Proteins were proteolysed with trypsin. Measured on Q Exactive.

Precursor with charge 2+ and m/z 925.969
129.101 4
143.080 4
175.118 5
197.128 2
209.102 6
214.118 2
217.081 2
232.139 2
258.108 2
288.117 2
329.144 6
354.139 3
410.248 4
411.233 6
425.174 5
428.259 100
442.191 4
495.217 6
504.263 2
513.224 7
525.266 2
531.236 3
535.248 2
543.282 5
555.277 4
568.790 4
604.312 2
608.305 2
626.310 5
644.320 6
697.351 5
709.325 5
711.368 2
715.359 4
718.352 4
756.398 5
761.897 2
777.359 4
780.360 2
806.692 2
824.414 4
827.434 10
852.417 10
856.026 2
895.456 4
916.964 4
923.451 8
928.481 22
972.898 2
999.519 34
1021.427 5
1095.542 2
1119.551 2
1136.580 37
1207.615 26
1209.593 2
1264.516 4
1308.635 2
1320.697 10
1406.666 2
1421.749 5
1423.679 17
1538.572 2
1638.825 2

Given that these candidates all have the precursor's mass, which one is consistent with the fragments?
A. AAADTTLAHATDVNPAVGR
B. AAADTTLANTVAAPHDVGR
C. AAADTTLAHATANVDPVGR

C

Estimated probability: 99%
Fragment ions: 175.12 [y1]; 232.14 [y2]; 428.26 [y4]; 543.28 [y5]; 756.40 [y7]; 827.43 [y8]; 928.48 [y9]; 999.52 [y10]; 1136.58 [y11]; 568.79 [y11 2+]; 1207.62 [y12]; 604.31 [y12 2+]; 1320.70 [y13]; 1421.75 [y14]; 711.37 [y14 2+]; 761.90 [y15 2+]; 143.08 [b2]; 214.12 [b3]; 329.14 [b4]; 531.24 [b6]; 644.32 [b7]; 715.36 [b8]; 852.42 [b9]; 923.45 [b10]; 1095.54 [b12]; 1209.59 [b13]; 1308.64 [b14]; 1423.68 [b15]; 410.25 [y4-H2O]; 411.23 [y4-NH3]; 1119.55 [y11-NH3]; 513.22 [b6-H2O]; 626.31 [b7-H2O]; 697.35 [b8-H2O]; 1406.67 [b15-NH3]; 895.46 [a10]; 916.96 [prec-H2O 2+]; 197.13 [internal PV]; 209.10 [internal AH]; 217.08 [internal DT]; 258.11 [internal AAD]; 288.12 [internal ADT]